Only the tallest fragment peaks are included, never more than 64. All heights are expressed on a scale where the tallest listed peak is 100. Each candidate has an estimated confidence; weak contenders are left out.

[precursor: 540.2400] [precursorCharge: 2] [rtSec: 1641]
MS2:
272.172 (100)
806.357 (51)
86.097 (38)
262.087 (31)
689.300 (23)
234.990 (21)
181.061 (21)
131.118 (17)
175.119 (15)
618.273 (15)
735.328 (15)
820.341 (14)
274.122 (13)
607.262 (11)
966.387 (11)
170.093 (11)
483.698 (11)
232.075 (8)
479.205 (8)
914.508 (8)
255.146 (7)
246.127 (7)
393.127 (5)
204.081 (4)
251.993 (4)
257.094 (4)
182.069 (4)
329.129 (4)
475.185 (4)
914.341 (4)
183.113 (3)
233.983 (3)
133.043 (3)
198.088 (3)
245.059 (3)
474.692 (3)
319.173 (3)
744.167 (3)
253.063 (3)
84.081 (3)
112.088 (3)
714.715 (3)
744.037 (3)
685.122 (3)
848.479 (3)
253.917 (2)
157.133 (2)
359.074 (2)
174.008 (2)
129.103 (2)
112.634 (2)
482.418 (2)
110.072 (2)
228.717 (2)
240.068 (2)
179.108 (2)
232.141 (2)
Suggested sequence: IC(cam)AQQC(cam)SGR
Conf.: 99%
Elemental formula: C40H70N16O15S2
Precursor error: +0.6 ppm
Matched intensity: 35%
Bond coverage: 8 of 8
Protein match: Epidermal growth factor receptor (EGFR, P00533)
Protein positions: 214-222
Neutral mass: 1078.465 Da
Order not shown by the fragments: none
Ion assignments: 86.097 immonium L/I; 112.088 immonium R-NH3; 133.043 immonium C(cam); 175.119 y1; 232.141 y2; 246.127 a2; 274.122 b2; 319.173 y3; 474.692 y8-H2O^2; 475.185 y8-NH3^2; 479.205 y4; 483.698 y8^2; 607.262 y5; 735.328 y6; 806.357 y7; 966.387 y8

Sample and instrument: The analysed material came from Homo sapiens. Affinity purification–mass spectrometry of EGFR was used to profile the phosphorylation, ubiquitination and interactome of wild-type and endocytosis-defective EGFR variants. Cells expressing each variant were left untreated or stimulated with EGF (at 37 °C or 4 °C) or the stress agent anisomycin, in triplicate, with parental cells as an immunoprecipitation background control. Sample conditions: material: cells; genotype: EGFR T1041A; treatment: EGF; extract: EGFR immunoprecipitate; method: AP-MS, Q Exactive. Dissociation method: HCD.